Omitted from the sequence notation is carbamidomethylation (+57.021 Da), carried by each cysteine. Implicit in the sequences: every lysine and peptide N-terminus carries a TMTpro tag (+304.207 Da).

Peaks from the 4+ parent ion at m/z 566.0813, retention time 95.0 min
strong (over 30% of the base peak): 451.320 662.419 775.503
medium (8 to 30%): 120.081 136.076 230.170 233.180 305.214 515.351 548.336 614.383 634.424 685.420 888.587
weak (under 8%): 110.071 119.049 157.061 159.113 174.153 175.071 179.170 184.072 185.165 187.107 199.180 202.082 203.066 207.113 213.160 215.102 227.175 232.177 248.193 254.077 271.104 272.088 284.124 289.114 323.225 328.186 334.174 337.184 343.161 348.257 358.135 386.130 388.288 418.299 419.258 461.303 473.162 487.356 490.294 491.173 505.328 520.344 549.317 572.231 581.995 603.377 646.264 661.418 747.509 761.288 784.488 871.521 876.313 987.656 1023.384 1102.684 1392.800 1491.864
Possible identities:
- PLFIIVDSSNSVAYK (0.99)
Mods: only the fixed ones | Elemental formula: C93[13C]14H171N19[15N]4O29 | Monoisotopic mass: 2260.2964 Da | Cleavages seen: 11 of 14 | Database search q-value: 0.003 | Source protein: Protein SCAI (Scai, A0A8I6GB80) | Protein positions: 429-443 | Species: Rattus norvegicus | Observed mass: 2260.296 Da | Order taken from the database: P1-L2, S8-N10
Labelled peaks: 120.081 is imm(F), 136.076 is imm(Y), 157.061 is int(SS-H2O), 159.113 is int(SV-CO), 175.071 is int(SS), 184.072 is int(SN-H2O), 185.165 is int(IV-CO), 187.107 is int(SV), 199.180 is int(II-CO), 202.082 is int(SN), 203.066 is int(DS), 213.160 is int(IV), 215.102 is int(VD), 227.175 is int(II), 271.104 is int(SSN-H2O), 289.114 is int(SSN), 305.214 is tag ion, 328.186 is int(IVD), 334.174 is int(VAY), 451.320 is y1, 487.356 is a2, 515.351 is b2, 614.383 is y2, 634.424 is a3, 662.419 is b3, 685.420 is y3, 747.509 is a4, 775.503 is b4, 784.488 is y4, 871.521 is y5, 888.587 is b5, 987.656 is b6, 1102.684 is b7

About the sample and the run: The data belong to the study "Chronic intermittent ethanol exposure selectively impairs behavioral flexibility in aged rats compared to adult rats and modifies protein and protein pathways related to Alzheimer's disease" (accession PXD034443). In terms of species, the sample is from Rattus norvegicus. Sample conditions: material: hippocampus; time: aged (70 weeks old at start); tmt mix: ethanol gavage and water gavage rats; fraction: 22. The proteins were cleaved with trypsin. Acquisition was done on Q Exactive HF.